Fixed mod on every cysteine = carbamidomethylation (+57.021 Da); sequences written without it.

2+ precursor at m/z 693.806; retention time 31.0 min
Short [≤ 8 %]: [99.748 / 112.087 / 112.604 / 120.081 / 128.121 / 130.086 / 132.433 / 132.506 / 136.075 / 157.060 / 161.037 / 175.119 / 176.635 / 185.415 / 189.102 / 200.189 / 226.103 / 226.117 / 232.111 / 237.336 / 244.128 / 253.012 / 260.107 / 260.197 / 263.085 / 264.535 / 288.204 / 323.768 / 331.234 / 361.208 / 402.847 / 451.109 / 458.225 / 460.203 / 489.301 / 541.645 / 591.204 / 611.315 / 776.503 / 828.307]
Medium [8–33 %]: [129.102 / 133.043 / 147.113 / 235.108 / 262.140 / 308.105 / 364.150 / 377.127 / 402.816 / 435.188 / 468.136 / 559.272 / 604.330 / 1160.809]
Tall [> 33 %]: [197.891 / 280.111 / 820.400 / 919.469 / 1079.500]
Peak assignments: 147.11 (y(1)), 262.14 (y(2)), 361.21 (y(3)), 489.30 (y(4)), 604.33 (y(5)), 820.40 (y(7)), 919.47 (y(8)), 1079.50 (y(9)), 308.11 (b(2)), 468.14 (b(3)), 129.10 (y(1)-H2O), 130.09 (y(1)-NH3), 244.13 (y(2)-H2O), 133.04 (a(1)), 280.11 (a(2)), 232.11 (CV-CO internal), 260.11 (CV internal), 458.23 (DDKV internal), 460.20 (TDDK internal), 120.08 (immonium F)
Leading candidate: CFCVTDDKVDK
Estimated confidence: secure, 99%
Chemical formula: C57H91N15O21S2
Monoisotopic mass: 1385.5955 Da
Precursor neutral mass: 1385.597 Da

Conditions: Species: Schistosoma mansoni. Conditions of this sample: material: esophageal fragment of adult worm; time: adult, 45 days after mouse infection. Digestion protease: trypsin. Tandem mass spectra were obtained on Q Exactive HF.